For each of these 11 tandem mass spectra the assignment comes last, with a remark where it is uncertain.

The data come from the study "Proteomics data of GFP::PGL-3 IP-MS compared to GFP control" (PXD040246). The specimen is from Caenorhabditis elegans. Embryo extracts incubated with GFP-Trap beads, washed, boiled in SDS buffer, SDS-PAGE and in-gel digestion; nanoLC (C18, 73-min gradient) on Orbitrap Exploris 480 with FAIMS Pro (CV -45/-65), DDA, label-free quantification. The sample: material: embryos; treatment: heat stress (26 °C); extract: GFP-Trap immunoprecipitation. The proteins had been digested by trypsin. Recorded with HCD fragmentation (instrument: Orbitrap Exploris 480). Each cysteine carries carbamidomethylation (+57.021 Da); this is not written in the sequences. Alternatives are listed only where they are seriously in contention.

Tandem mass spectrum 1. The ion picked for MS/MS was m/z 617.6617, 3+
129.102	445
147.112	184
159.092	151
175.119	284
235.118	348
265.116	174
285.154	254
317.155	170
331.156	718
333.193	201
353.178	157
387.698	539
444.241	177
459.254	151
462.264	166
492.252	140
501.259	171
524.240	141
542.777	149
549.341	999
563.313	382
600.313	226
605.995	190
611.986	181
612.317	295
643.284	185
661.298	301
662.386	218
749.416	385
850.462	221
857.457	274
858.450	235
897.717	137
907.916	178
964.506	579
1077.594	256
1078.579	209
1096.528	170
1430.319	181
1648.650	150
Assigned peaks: 331.156: b6^2; 964.506: y9; 387.698: b7^2; 749.416: y7; 563.313: y5; 235.118: b2; 661.298: b6; 612.317: parent-NH3^3+i; 175.119: y1; 857.457: y16^2; 1077.594: y10; 850.462: y8; 662.386: y6; 643.284: b6-H2O; 611.986: parent-NH3^3; 444.241: b8^2; 501.259: b9^2; 462.264: y4; 542.777: b10-H2O^2; 524.240: b5; 492.252: b9-H2O^2
First choice: HPTTSHLLNTSVTSSIR
Match probability: 99%
Competing matches: nothing close
Order not shown by the fragments: T3-S5, S14-I16

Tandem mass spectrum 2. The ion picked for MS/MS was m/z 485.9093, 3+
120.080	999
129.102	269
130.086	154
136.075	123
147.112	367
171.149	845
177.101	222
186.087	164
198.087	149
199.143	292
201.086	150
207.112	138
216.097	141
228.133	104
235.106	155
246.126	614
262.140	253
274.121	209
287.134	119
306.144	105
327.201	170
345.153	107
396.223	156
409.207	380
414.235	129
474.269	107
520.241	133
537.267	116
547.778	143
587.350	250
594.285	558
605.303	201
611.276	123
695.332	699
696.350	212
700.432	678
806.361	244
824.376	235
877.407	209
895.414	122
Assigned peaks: 120.080: F immonium; 171.149: a2; 695.332: y6; 594.285: y5; 409.207: y3; 147.112: y1; 199.143: b2; 129.102: y1-H2O; 262.140: y2; 806.361: y7-H2O; 824.376: y7; 877.407: y8-H2O; 327.201: b3; 186.087: int. GQ; 396.223: b4-H2O; 235.106: int. SF; 130.086: y1-NH3; 201.086: int. AE; 198.087: int. QS-H2O; 216.097: int. QS; 207.112: int. SF-CO; 520.241: y4-NH3; 414.235: b4; 895.414: y8; 287.134: int. TGQ; 537.267: y4; 306.144: int. SFA; 228.133: int. VQ
First choice: VVQSFAETGQFDK
Match probability: 99%
Competing matches: nothing close
Order not shown by the fragments: none

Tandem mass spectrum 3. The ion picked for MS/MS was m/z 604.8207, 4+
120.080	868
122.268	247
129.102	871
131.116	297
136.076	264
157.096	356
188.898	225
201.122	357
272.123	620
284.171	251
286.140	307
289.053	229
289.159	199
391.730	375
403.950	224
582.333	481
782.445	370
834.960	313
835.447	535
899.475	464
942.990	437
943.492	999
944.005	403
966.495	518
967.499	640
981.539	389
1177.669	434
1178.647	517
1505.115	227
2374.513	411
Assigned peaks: 129.102: a2; 120.080: F immonium; 272.123: b3; 582.333: y5; 899.475: y17^2; 942.990: y18^2; 1177.669: y12; 981.539: y10; 391.730: y7^2; 782.445: y7; 201.122: int. SL; 157.096: b2; 834.960: y16^2; 286.140: int. GDL; 284.171: y2
First choice: VGDLFSEFSEKPVGAASLAQVHK
Match probability: 90%
Competing matches: nothing close
Order not shown by the fragments: V1-G2, L4-F5, F8-K11, P12-V13, G14-A16, S17-L18, A19-V21, H22-K23

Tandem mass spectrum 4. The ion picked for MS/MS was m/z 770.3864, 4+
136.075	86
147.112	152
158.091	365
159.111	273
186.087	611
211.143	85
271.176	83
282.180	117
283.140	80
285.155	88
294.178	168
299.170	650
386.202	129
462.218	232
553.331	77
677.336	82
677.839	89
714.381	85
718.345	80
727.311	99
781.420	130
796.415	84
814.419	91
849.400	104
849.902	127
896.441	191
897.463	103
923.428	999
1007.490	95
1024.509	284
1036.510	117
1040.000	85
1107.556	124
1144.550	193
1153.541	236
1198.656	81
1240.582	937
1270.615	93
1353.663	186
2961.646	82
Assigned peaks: 923.428: y8; 1240.582: y24-H2O^2; 186.087: int. AN; 158.091: y1-NH3; 159.111: a2; 462.218: y8^2; 849.902: y15^2+i; 1107.556: y10; 282.180: int. PLA; 1036.510: y9; 849.400: y15^2; 727.311: y6; 1270.615: y11; 285.155: int. ANV; 136.075: Y immonium; 211.143: int. PL; 1040.000: y19^2; 283.140: int. PAN; 553.331: int. PLAIAS
First choice: SVPLAIASSSSPANVANNQYAIPVDENGHR
Match probability: 60%
Competing matches: nothing close

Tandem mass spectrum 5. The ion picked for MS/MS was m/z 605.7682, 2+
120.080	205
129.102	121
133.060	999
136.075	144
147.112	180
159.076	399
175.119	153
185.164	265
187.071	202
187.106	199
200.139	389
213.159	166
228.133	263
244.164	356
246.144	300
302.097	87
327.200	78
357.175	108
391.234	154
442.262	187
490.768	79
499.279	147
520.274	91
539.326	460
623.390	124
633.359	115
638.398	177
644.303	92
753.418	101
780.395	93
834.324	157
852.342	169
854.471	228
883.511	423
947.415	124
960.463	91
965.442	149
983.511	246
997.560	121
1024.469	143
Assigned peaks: 159.076: a2; 244.164: y2; 120.080: F immonium; 187.071: b2; 147.112: y1; 391.234: y3; 1024.469: y8; 129.102: y1-H2O; 633.359: y5; 780.395: y6; 520.274: y4; 960.463: y8-CH4SO; 302.097: b3
First choice: DADEM[+15.9949]IEFPK
Match probability: 99%
Competing matches: nothing close
Order not shown by the fragments: D1-A2

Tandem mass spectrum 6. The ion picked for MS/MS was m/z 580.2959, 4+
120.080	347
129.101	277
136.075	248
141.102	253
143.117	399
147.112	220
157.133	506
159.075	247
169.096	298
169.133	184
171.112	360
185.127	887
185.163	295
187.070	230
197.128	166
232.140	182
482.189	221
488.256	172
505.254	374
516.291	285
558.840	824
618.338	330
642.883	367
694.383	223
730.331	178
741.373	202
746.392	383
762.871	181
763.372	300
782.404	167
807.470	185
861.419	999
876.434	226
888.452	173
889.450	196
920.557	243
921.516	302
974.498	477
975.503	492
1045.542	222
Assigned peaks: 558.840: y9^2; 642.883: y11^2; 136.075: Y immonium; 920.557: y7; 694.383: y5; 482.189: b9^2; 807.470: y6
First choice: M[+15.9949]AAKGEEDDAPAPVLLLDKYR
Match probability: 90%
Competing matches: nothing close
Order not shown by the fragments: M1-D9, P11-A12, P13-V14, L17-R21

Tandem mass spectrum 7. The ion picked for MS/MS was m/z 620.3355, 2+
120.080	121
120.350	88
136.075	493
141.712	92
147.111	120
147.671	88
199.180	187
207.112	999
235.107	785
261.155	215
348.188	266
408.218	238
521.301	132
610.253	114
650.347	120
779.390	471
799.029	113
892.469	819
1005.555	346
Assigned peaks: 207.112: a2; 892.469: y7; 235.107: b2; 136.075: Y immonium; 779.390: y6; 1005.555: y8; 348.188: b3; 408.218: y3; 261.155: y2; 521.301: y4; 120.080: F immonium; 147.111: y1; 650.347: y5
First choice: AYLLEELFNK
Match probability: 99%
Competing matches: nothing close
Order not shown by the fragments: A1-Y2

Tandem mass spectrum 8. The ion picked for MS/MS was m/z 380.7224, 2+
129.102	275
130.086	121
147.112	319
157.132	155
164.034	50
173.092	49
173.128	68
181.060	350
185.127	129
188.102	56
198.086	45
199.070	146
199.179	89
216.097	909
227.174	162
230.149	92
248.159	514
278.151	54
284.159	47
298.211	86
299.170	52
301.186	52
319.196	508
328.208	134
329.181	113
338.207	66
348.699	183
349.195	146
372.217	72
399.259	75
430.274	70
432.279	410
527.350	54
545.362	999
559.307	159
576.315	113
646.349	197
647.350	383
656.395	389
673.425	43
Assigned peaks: 647.350: y6; 147.112: y1; 129.102: y1-H2O; 157.132: a2; 185.127: b2; 130.086: y1-NH3; 576.315: y5; 278.151: y2
First choice: IAQVAMK
Match probability: 98%
Competing matches: nothing close
Order not shown by the fragments: Q3-A5

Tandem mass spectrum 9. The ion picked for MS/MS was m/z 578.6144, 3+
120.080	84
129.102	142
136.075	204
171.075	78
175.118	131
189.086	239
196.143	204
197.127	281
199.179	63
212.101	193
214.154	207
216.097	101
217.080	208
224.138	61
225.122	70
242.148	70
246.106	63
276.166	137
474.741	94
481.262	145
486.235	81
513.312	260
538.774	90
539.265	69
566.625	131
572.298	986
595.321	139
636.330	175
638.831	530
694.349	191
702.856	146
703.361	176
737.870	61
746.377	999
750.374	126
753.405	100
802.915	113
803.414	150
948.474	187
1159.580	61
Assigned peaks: 189.086: a2; 217.080: b2; 136.075: Y immonium; 948.474: y9; 636.330: y6; 129.102: y1-H2O; 750.374: y7; 474.741: y9^2; 1159.580: y11
First choice: SESASLPNPTNPYAASK
Match probability: 90%
Competing matches: nothing close
Order not shown by the fragments: S1-E2, S3-L6, P7-N8, P9-T10, P12-K17

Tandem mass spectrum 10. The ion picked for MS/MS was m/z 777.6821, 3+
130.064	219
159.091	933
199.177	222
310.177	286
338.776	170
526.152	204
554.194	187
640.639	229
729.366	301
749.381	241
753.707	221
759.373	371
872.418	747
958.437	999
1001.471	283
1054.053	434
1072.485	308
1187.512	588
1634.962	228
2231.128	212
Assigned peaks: 958.437: b8; 159.091: W immonium; 872.418: y7; 1187.512: y10; 1072.485: y9; 729.366: b6; 310.177: y2; 1001.471: y8
First choice: RLEQMANDWDAEGNDYLYK
Match probability: 90%
Competing matches: nothing close
Order not shown by the fragments: R1-A6, N7-D8, G13-L17, Y18-K19

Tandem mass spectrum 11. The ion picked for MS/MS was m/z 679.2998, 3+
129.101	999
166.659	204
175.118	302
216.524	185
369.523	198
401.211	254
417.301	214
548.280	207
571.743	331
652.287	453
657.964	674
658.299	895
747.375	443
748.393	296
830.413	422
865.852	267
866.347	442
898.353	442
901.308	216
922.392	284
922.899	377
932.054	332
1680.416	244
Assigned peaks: 658.299: parent-CH4SO^3+i; 657.964: parent-CH4SO^3; 747.375: y6; 830.413: y7-CH4SO; 571.743: b9^2; 175.118: y1; 401.211: y3; 548.280: y4
First choice: KLDECTEEHM[+15.9949]AQFPER
Match probability: 90%
Competing matches: nothing close
Order not shown by the fragments: K1-H9, A11-Q12, P14-E15